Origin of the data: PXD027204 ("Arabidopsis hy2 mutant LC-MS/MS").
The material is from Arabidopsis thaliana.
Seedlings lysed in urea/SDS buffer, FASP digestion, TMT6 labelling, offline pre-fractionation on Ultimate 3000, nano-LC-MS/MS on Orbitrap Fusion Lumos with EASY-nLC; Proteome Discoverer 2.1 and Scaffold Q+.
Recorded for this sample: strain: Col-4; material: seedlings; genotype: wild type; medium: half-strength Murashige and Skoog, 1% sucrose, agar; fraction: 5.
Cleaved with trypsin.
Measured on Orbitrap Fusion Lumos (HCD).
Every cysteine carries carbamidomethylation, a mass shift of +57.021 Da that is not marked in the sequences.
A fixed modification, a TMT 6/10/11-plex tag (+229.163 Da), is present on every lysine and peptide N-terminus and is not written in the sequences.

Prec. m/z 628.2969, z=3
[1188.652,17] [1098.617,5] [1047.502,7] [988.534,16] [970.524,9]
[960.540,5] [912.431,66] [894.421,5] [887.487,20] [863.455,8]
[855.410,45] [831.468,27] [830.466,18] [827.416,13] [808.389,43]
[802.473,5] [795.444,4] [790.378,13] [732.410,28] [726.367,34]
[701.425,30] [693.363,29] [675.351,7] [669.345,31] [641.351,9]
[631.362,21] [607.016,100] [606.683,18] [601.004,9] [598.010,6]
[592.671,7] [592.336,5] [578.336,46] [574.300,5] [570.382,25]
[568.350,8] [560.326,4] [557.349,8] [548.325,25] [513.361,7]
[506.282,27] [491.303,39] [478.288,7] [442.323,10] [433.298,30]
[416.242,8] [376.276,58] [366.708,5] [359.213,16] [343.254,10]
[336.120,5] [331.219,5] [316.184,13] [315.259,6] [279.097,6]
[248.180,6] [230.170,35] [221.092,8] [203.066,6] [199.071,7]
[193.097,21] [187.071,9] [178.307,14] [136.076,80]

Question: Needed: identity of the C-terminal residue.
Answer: Lysine [K].

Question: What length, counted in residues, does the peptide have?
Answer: Peptide length = 12 residues.

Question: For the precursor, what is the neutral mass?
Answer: 1881.869 Da, where the mass equals 3 times (m/z − 1.00728).

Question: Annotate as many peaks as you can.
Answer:
376.276,y1
491.303,y2
578.336,y3
693.363,y4
808.389,y5
359.213,b1
506.282,b2
669.345,b3
726.367,b4
855.410,b5
912.431,b6
560.326,y3-H2O
675.351,y4-H2O
790.378,y5-H2O
894.421,b6-H2O
331.219,a1
478.288,a2
641.351,a3
827.416,a5
187.071,internal GE
193.097,internal YG-CO
203.066,internal DS
221.092,internal YG
279.097,internal YD
336.120,internal GYD
136.076,immonium Y
230.170,cleaved tag

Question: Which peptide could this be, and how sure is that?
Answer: EFYGEGYDDSDK
Estimated confidence: 99%
Alternative assignments: none

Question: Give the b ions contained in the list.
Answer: b1, b2, b3, b4, b5 and b6.

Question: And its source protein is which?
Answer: UDP-D-apiose/UDP-D-xylose synthase 1 (AXS1, Q9ZUY6), residues 329 to 340; number of other genes with the same peptide: 3.

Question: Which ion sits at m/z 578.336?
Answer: You are looking at y3 at m/z 578.336, which corresponds to the last 3 residues (SDK), charge 1+.

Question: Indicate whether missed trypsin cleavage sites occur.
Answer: None present.